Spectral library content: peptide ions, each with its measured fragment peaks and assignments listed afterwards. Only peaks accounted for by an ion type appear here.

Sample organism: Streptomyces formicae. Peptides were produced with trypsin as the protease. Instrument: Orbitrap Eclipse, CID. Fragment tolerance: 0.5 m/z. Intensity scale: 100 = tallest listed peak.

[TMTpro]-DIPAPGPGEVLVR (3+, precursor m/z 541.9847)
336.7 2 y6²⁺
385.2 7 y7²⁺
428.3 5 b6²⁺
462.3 100 y9²⁺
533.3 10 b2
534.3 1 b2 isotope
675.9 2 b11²⁺
683.4 2 b4-H2O
701.4 52 b4
702.5 10 b4 isotope
769.5 7 y7
770.4 2 y7 isotope
826.5 2 y8
855.5 3 b6
923.5 9 y9
924.6 3 y9 isotope
Estimated confidence: 99%